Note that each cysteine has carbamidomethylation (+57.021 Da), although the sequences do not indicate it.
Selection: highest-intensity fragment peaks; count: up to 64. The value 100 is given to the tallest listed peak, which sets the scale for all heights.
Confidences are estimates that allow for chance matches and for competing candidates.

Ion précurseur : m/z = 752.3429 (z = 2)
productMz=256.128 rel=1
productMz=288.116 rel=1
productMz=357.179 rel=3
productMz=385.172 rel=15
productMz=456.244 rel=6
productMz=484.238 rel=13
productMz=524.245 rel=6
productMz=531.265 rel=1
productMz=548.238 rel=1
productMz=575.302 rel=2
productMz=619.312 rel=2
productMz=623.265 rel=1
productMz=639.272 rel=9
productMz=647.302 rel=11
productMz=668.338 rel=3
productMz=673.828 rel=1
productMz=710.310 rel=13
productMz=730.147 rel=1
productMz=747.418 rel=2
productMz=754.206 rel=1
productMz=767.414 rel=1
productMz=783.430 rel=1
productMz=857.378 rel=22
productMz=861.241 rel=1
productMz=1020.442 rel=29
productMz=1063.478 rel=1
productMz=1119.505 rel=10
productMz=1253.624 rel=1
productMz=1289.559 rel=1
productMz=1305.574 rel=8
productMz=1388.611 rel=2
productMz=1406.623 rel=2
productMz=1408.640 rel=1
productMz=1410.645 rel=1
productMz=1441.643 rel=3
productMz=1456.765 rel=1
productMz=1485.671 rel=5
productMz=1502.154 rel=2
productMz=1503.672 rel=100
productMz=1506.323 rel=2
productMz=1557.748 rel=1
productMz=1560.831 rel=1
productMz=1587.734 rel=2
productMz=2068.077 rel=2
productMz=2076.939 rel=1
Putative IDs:
#1 PTGEVYFADSFDR, probability 0.99
Calculated mass: 1502.6678 Da
Matched intensity: 86%
Backbone bonds with an ion: 9 of 12
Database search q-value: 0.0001
Protein match: Calnexin (Canx, P35564)
Protein positions: 66-78
Species: Mus musculus
Order taken from the database: S10-R13
Assignments:
ion	m/z
p	1503.672
y8	1020.442
y7	857.378
b4	385.172
b5	484.238
y6	710.310
b6	647.302
y9	1119.505
y5	639.272
y11	1305.574
a5	456.244
y4	524.245
a4	357.179
a6	619.312
y12-18	1388.611
y12	1406.623
int TGE	288.116
b3	256.128

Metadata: Species of origin: Mus musculus. Experimental condition: treatment: proximity-dependent biotinylation of Lima1 interactors; extract: anti-biotin antibody enrichment of biotinylated peptides. Digested with trypsin. Measurements were performed with timsTOF Pro as the instrument. Peaks come from MaxQuant's processed lists, in which most multiply charged fragments are given as 1+.